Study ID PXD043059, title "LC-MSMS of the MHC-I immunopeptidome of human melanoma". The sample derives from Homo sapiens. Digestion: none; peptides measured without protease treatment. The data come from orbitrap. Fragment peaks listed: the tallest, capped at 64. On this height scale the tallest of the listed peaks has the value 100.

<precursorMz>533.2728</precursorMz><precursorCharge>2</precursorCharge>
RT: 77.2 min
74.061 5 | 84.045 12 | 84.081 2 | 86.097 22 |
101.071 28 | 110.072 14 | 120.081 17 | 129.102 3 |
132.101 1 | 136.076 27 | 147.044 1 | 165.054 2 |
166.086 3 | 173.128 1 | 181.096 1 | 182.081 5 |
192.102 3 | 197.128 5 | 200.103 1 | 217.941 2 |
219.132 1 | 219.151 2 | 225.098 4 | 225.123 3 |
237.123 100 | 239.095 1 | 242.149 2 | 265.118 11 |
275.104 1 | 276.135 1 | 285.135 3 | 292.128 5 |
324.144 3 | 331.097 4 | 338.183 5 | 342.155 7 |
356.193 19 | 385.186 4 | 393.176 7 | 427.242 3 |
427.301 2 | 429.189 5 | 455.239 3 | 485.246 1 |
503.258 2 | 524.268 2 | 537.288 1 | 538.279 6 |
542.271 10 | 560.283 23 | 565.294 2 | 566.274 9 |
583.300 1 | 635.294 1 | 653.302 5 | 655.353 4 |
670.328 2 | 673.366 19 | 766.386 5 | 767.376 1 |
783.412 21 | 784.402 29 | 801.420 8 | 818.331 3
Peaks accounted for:
ion	m/z
y1	132.101
y2	219.132
y3	356.193
y4	503.258
y5	560.283
y6	673.366
y7	801.420
b2	265.118
b3	393.176
y3-H2O	338.183
y4-H2O	485.246
y5-H2O	542.271
y6-H2O	655.353
y7-H2O	783.412
y7-NH3	784.402
a1	74.061
a2	237.123
parent-H2O++	524.268
HS internal	225.098
QL internal	242.149
FH internal	285.135
YQ internal	292.128
GFH internal	342.155
GFHS internal	429.189
LGFH internal	455.239
Imm-Q-NH3	84.045
Imm-L/I	86.097
Imm-Q	101.071
Imm-H	110.072
Imm-F	120.081
Imm-Y	136.076
Candidate: TYQLGFHSI
Assignment confidence: 99%
Other possibilities: -
Formula: C50H72N12O14; Calculated mass: 1064.5291 Da; Bonds covered: 7 of 8; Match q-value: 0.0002; Order not shown by the fragments: T1-Y2